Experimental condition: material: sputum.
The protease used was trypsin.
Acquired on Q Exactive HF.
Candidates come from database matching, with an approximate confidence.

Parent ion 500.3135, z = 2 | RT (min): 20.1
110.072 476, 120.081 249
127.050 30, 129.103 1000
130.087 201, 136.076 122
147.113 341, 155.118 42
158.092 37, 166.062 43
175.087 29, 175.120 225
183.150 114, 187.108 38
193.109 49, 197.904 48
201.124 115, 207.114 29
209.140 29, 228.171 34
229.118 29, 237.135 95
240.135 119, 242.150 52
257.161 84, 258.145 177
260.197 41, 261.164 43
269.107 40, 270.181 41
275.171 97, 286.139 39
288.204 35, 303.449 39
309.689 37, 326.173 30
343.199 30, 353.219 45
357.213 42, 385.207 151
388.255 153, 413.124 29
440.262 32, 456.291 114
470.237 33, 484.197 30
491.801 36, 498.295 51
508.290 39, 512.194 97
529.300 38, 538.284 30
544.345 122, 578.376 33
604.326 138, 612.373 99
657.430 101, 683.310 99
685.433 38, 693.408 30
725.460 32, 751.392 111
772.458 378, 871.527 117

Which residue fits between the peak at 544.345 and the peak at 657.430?
A difference of 113.085 is observed; it matches leucine or isoleucine (L/I), residue mass 113.084.

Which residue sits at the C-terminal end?
Lysine, K.

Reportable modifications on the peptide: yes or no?
No, none.

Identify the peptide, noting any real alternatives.
KVDLGVLQK (0.99)

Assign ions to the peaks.
y1-H2O: 129.10
y1-NH3: 130.09
y1: 147.11
b2: 228.17
y2-H2O: 257.16
y2-NH3: 258.15
internal LGV: 270.18
y2: 275.17
internal DLG: 286.14
b3-NH3: 326.17
b3: 343.20
internal VDLG: 385.21
y3: 388.26
prec-NH3^2: 491.80
y5: 544.35
b6: 612.37
y6: 657.43
b7: 725.46
y7: 772.46
y8: 871.53

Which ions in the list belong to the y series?
y1, y2, y3, y5, y6, y7 and y8.

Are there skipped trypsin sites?
The number of missed sites is 1: after K1.

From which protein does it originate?
BPI fold-containing family A member 2 (BPIFA2, Q96DR5), residues 59 to 67.

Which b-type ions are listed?
b2, b3, b6 and b7.